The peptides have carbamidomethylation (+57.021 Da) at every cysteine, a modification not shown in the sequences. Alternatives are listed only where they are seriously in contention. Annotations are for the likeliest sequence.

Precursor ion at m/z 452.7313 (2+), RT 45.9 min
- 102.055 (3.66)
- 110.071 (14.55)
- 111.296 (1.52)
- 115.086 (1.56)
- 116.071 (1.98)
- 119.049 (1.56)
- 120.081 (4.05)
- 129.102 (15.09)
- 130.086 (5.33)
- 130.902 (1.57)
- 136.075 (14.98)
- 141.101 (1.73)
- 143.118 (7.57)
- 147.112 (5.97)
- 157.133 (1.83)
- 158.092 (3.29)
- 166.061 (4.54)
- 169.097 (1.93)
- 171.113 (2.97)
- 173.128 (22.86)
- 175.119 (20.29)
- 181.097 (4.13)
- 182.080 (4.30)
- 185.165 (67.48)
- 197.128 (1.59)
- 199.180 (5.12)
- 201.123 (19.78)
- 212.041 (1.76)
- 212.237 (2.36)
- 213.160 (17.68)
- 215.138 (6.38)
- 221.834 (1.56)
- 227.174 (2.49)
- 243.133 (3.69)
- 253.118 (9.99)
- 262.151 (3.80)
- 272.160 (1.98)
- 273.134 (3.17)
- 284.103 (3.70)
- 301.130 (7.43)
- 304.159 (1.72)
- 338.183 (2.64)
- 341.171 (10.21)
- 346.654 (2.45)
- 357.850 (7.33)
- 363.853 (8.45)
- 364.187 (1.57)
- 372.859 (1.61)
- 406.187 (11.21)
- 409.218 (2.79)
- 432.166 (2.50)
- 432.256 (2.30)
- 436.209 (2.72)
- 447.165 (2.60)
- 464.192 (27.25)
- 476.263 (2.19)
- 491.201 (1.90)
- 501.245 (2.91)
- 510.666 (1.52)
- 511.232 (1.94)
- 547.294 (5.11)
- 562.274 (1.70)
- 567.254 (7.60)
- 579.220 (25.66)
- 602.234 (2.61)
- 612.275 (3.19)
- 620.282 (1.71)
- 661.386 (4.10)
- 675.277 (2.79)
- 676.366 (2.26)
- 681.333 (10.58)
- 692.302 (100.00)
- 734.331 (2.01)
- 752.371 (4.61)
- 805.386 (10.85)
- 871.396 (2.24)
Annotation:
y1 175.12
y2 304.16
y3 464.19
y4 579.22
y5 692.30
y5++ 346.65
y6 805.39
b2 213.16
y1-NH3 158.09
y3-NH3 447.17
y5-NH3 675.28
a2 185.17
int IL-CO 199.18
int IL 227.17
imm. E 102.06
Rank 1: VILDCER [99%]
Mods: only the fixed ones
Formula: C37H65N11O13S
Mass error: -0.4 ppm
Backbone bonds with an ion: 6 of 6
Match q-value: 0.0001
Organism: Mus musculus
Observed mass: 903.448 Da
Residues whose order the peaks leave open: none

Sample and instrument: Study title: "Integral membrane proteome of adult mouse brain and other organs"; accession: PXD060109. The sample was obtained from Mus musculus. Recorded for this sample: genotype: wild type; material: forebrain; extract: integral membrane fraction (carbonate-extracted); time: adult. The digestion used trypsin.